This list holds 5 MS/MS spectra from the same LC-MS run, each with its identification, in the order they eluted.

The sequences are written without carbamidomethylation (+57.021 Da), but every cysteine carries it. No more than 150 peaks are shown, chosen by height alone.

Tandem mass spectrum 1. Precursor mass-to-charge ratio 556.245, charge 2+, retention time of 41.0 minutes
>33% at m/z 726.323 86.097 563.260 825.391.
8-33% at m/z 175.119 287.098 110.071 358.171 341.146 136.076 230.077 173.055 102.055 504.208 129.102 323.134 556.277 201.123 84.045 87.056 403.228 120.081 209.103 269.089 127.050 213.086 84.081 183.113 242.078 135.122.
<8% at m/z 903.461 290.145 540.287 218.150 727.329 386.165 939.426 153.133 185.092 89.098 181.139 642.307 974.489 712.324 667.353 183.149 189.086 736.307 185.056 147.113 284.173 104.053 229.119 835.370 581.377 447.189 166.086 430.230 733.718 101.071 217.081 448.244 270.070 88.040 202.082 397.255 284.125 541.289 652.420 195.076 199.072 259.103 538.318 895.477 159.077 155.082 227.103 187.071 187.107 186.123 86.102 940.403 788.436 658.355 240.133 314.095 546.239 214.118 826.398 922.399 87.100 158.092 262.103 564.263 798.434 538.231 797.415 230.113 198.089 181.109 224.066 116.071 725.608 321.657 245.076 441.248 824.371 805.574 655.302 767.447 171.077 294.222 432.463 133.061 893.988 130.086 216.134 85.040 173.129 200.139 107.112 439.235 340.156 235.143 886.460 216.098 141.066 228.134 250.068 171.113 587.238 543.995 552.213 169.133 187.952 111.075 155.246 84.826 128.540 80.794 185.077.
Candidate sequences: {"GN[Deamidated]NVYCLDR": "near certain"}
Formula: C45H70N14O17S; Bond coverage: 7 of 8; Organism: Homo sapiens
Peak assignments:
| m/z | ion |
|---|---|
| 86.097 | imm. L/I |
| 87.056 | imm. N |
| 87.100 | imm. L/I isotope |
| 88.040 | imm. D |
| 136.076 | imm. Y |
| 158.092 | y1-NH3 |
| 173.055 | b2 |
| 175.119 | y1 |
| 186.123 | internal NV-CO |
| 201.123 | internal LD-CO |
| 202.082 | internal N[Deamidated]N-CO |
| 214.118 | internal NV |
| 229.119 | internal LD |
| 230.077 | internal N[Deamidated]N |
| 259.103 | a3 |
| 269.089 | b3-H2O |
| 270.070 | b3-NH3 |
| 287.098 | b3 |
| 290.145 | y2 |
| 358.171 | a4 |
| 386.165 | b4 |
| 403.228 | y3 |
| 552.213 | internal YCLD |
| 563.260 | y4 |
| 564.263 | y4 isotope |
| 726.323 | y5 |
| 727.329 | y5 isotope |
| 825.391 | y6 |
| 826.398 | y6 isotope |
| 922.399 | y7-NH3 |
| 939.426 | y7 |

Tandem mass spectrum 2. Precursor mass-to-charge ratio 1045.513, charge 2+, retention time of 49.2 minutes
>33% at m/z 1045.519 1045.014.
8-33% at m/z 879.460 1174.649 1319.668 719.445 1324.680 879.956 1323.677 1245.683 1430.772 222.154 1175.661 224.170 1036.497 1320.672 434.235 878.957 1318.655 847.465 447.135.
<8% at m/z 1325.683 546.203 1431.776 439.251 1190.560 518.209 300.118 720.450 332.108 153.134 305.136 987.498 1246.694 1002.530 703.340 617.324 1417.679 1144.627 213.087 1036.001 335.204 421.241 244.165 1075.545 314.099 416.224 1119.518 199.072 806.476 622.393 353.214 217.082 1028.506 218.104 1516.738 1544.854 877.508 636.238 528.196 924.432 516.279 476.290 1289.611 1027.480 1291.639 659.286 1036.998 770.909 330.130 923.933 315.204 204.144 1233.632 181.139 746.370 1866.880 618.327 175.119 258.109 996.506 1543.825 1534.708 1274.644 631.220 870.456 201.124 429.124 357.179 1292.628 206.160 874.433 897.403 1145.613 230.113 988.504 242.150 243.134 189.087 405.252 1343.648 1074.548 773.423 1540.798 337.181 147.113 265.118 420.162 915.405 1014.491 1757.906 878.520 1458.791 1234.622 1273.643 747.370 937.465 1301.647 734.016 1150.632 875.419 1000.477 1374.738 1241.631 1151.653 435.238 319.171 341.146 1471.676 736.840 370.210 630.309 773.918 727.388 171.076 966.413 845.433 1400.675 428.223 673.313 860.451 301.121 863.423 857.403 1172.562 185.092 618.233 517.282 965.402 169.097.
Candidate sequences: {"TDDDVIGQAPAEASPPPIAPK selected as M+1": "very likely"}
Formula: C91H145N23O33; Bond coverage: 14 of 20; Organism: Homo sapiens
Peak assignments:
| m/z | ion |
|---|---|
| 147.113 | y1 |
| 189.087 | a2 |
| 199.072 | b2-H2O |
| 217.082 | b2 |
| 244.165 | y2 |
| 314.099 | b3-H2O |
| 315.204 | y3 |
| 330.130 | internal DDV |
| 332.108 | b3 |
| 370.210 | internal IGQA |
| 405.252 | internal PPPI |
| 429.124 | b4-H2O |
| 447.135 | b4 |
| 476.290 | internal PPPIA |
| 518.209 | a5 |
| 528.196 | b5-H2O |
| 546.203 | b5 |
| 622.393 | y6 |
| 659.286 | b6 |
| 719.445 | y7 |
| 720.450 | y7 isotope |
| 806.476 | y8 |
| 877.508 | y9 |
| 897.403 | b9-H2O |
| 915.405 | b9 |
| 1174.649 | y12 |
| 1175.661 | y12 isotope |
| 1245.683 | y13 |
| 1246.694 | y13 isotope |
| 1430.772 | y15 |
| 1431.776 | y15 isotope |

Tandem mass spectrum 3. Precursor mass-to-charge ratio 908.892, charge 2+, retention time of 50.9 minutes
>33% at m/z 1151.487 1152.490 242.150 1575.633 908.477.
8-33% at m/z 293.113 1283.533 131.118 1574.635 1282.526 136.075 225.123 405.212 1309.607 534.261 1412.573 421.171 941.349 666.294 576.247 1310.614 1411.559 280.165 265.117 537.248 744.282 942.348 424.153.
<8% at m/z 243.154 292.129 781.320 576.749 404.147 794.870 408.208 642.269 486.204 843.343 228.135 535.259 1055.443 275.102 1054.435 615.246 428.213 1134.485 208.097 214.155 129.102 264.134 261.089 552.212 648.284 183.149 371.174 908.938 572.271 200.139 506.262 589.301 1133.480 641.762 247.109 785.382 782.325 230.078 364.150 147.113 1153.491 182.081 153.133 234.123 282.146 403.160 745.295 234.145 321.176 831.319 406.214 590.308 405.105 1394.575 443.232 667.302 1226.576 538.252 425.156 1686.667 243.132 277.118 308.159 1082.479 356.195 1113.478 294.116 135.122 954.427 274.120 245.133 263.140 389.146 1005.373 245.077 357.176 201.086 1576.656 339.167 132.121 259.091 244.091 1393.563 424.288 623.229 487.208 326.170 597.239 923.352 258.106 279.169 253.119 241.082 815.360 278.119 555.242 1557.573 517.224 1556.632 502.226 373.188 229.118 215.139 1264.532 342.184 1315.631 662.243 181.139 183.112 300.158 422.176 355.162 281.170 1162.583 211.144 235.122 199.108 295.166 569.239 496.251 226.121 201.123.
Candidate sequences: {"IQYEMPLCDEESSSK selected as M+1": "very likely"}
Formula: C75H118N18O30S2; Bond coverage: 13 of 14; Organism: Homo sapiens
Peak assignments:
| m/z | ion |
|---|---|
| 129.102 | y1-H2O |
| 136.075 | imm. Y |
| 147.113 | y1 |
| 183.149 | internal PL-CO |
| 211.144 | internal PL |
| 214.155 | a2 |
| 225.123 | b2-NH3 |
| 234.145 | y2 |
| 241.082 | internal EE-H2O |
| 242.150 | b2 |
| 243.154 | b2 isotope |
| 245.077 | internal DE |
| 259.091 | internal EE |
| 261.089 | internal EM |
| 264.134 | internal QY-CO |
| 265.117 | internal YE-CO |
| 274.120 | internal LC |
| 275.102 | internal YE-H2O |
| 292.129 | internal QY |
| 293.113 | internal YE |
| 294.116 | internal YE isotope |
| 321.176 | y3 |
| 342.184 | internal MPL |
| 371.174 | internal PLC |
| 389.146 | internal LCD |
| 403.160 | internal QYE-H2O |
| 405.105 | internal CDE |
| 405.212 | b3 |
| 406.214 | b3 isotope |
| 408.208 | y4 |
| 421.171 | internal QYE |
| 422.176 | internal QYE isotope |
| 424.153 | internal YEM |
| 425.156 | internal YEM isotope |
| 486.204 | internal PLCD |
| 487.208 | internal PLCD isotope |
| 506.262 | a4 |
| 517.224 | b4-NH3 |
| 534.261 | b4 |
| 537.248 | y5 |
| 538.252 | y5 isotope |
| 552.212 | internal QYEM |
| 576.247 | y10²⁺ |
| 576.749 | y10²⁺ isotope |
| 615.246 | internal PLCDE |
| 641.762 | y11²⁺ |
| 642.269 | y11²⁺ isotope |
| 648.284 | y6-H2O |
| 666.294 | y6 |
| 667.302 | y6 isotope |
| 744.282 | internal PLCDEE |
| 781.320 | y7 |
| 782.325 | y7 isotope |
| 843.343 | y14-NH3²⁺ |
| 941.349 | y8 |
| 942.348 | y8 isotope |
| 1054.435 | y9 |
| 1055.443 | y9 isotope |
| 1151.487 | y10 |
| 1152.490 | y10 isotope |
| 1153.491 | y10 2nd isotope |
| 1282.526 | y11 |
| 1283.533 | y11 isotope |
| 1393.563 | y12-H2O |
| 1394.575 | y12-H2O isotope |
| 1411.559 | y12 |
| 1412.573 | y12 isotope |
| 1556.632 | y13-H2O |
| 1574.635 | y13 |
| 1575.633 | y13 isotope |

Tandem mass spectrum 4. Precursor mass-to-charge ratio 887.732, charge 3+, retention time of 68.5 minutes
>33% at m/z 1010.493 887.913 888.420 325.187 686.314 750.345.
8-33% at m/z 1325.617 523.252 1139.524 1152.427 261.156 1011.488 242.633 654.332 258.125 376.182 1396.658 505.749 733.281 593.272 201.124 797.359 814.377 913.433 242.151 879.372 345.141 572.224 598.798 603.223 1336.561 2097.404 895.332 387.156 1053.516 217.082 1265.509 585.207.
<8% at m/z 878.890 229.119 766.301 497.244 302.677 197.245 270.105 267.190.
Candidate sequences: {"SEQEEYEAEGIAWEPVQYFN[Deamidated]NK": "very likely"}
Formula: C119H165N27O43; Bond coverage: 16 of 21; Organism: Homo sapiens
Peak assignments:
| m/z | ion |
|---|---|
| 217.082 | b2 |
| 242.151 | internal GIA |
| 258.125 | internal AW |
| 261.156 | y2 |
| 325.187 | internal PVQ |
| 345.141 | b3 |
| 376.182 | y3 |
| 497.244 | y8-NH3²⁺ |
| 505.749 | y8²⁺ |
| 523.252 | y4 |
| 585.207 | b5-H2O |
| 603.223 | b5 |
| 686.314 | y5 |
| 750.345 | internal PVQYFN[Deamidated] |
| 766.301 | b6 |
| 797.359 | y6-NH3 |
| 814.377 | y6 |
| 895.332 | b7 |
| 913.433 | y7 |
| 1010.493 | y8 |
| 1011.488 | y8 isotope |
| 1139.524 | y9 |
| 1152.427 | b10 |
| 1265.509 | b11 |
| 1325.617 | y10 |
| 1336.561 | b12 |
| 1396.658 | y11 |

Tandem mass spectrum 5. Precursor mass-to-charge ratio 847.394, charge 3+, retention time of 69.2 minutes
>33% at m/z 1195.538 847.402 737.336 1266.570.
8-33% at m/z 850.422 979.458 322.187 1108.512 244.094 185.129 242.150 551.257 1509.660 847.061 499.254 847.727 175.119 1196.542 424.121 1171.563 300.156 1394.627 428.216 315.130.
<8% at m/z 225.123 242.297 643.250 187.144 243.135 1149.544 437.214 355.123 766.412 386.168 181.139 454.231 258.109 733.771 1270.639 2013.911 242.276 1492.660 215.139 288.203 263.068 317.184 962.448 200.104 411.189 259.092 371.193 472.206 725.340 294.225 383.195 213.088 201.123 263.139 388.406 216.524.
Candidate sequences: {"[Carbamyl]-TTSEEKKALDQASEEIWNDFR": "very likely"}
Formula: C108H166N30O41; Bond coverage: 12 of 20; Organism: Homo sapiens
Peak assignments:
| m/z | ion |
|---|---|
| 175.119 | y1 |
| 185.129 | internal AL |
| 200.104 | internal QA |
| 215.139 | internal EI-CO |
| 225.123 | internal EI-H2O |
| 243.135 | internal EI |
| 244.094 | internal DQ |
| 259.092 | internal EE |
| 300.156 | internal ALD |
| 315.130 | b3-H2O |
| 322.187 | y2 |
| 428.216 | internal ALDQ |
| 437.214 | y3 |
| 551.257 | y4 |
| 737.336 | y5 |
| 847.402 | parent³⁺ |
| 850.422 | y6 |
| 979.458 | y7 |
| 1108.512 | y8 |
| 1195.538 | y9 |
| 1196.542 | y9 isotope |
| 1266.570 | y10 |
| 1394.627 | y11 |
| 1509.660 | y12 |

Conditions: Species sampled: Homo sapiens. Conditions of this sample: strain: HCA2-hTert; material: primary fibroblasts; genotype: ATG7 knockout; treatment: heavy SILAC labeling (13C6 Arg, 13C6 Lys); time: 2 days of labeling; medium: SILAC MEM with 15% dialyzed FBS; setting: confluent quiescent culture. Digestion was done with trypsin. Fragmentation | HCD.